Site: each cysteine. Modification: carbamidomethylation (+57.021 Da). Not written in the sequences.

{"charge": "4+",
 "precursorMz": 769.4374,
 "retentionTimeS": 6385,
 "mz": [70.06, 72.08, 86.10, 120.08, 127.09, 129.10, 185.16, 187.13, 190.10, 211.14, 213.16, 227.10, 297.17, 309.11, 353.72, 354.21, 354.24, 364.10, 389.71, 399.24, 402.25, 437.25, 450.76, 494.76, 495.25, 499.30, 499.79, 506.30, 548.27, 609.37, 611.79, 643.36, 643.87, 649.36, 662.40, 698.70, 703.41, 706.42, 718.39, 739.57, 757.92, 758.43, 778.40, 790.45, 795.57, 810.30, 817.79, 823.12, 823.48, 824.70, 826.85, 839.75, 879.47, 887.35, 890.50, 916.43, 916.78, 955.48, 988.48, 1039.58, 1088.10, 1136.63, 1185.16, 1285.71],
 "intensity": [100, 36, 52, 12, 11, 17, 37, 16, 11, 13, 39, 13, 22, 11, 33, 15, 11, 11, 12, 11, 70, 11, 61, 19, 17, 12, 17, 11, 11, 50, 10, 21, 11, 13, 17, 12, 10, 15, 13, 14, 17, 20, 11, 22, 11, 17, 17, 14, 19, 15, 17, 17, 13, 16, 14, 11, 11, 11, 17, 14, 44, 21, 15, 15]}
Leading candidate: ERLPLPPPPPLPEKLDPPIVTLDDLFR, strong
Modifications: none
Intensity explained: 52%
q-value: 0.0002
Order not fixed by the main ion series: E1-L3, P4-L5, P10-D16, P17-V20, L22-R27
Fragment annotation: [(70.06, "immonium P"), (72.08, "immonium V"), (86.10, "immonium L/I"), (120.08, "immonium F"), (213.16, "int(IV)"), (353.72, "b6²⁺"), (389.71, "y6²⁺"), (399.24, "b3"), (402.25, "b7²⁺"), (450.76, "b8²⁺"), (499.30, "b9²⁺"), (609.37, "b5"), (643.36, "y11²⁺"), (706.42, "b6"), (778.40, "y6"), (790.45, "y21³⁺"), (879.47, "y7"), (1039.58, "y18²⁺"), (1088.10, "y19²⁺"), (1136.63, "y20²⁺"), (1185.16, "y21²⁺"), (1285.71, "y11")]

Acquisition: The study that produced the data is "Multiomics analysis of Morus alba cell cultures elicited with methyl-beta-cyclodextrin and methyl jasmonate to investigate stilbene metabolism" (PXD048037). Organism(s): Morus alba. Sample conditions: material: suspension culture cells; extract: total protein, phenol extraction, tryptic digest. Enzyme: trypsin. Mass spectrometer 6550 iFunnel Q-TOF LC/MS, fragmentation CID.